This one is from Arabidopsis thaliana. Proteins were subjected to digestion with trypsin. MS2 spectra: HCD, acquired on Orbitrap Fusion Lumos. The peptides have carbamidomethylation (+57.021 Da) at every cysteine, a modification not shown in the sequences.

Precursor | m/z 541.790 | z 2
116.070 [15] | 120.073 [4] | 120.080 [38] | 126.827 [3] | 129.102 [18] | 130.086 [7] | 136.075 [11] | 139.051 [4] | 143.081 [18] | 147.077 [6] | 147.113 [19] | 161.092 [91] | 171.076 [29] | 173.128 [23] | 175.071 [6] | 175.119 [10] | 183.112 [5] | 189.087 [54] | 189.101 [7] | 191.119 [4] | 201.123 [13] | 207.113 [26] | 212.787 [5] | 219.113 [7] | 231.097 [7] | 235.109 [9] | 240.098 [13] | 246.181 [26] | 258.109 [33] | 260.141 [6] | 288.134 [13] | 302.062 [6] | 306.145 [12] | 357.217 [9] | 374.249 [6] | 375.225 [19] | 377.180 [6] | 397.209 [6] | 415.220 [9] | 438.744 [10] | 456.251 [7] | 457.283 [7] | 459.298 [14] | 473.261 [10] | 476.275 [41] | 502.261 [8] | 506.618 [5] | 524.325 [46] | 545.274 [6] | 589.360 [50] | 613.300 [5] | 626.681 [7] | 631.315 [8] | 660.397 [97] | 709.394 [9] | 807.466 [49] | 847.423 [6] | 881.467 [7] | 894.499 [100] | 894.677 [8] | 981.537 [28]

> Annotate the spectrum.
147.113 y1, 246.181 y2, 375.225 y3, 476.275 y4, 589.360 y5, 660.397 y6, 807.466 y7, 894.499 y8, 981.537 y9, 189.087 b2, 129.102 y1-H2O, 130.086 y1-NH3, 357.217 y3-H2O, 438.744 y8-H2O++, 171.076 b2-H2O, 258.109 b3-H2O, 161.092 a2, 147.077 internal-SS-CO, 175.071 internal-SS, 191.119 internal-FA-CO, 207.113 internal-SF-CO, 219.113 internal-FA, 231.097 internal-TE, 235.109 internal-SF, 288.134 internal-SFA-H2O, 306.145 internal-SFA, 415.220 internal-ALTE, 120.080 F immonium

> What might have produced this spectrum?
TSSFALTEVK (99%)

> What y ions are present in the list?
y1, y2, y3, y4, y5, y6, y7, y8 and y9.

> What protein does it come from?
V-type proton ATPase subunit D (VHA-D, Q9XGM1), residues 65 to 74.

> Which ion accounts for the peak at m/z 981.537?
The ion y9 gives the peak at m/z 981.537; it corresponds to the last 9 residues (SSFALTEVK), charge 1+.

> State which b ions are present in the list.
b2.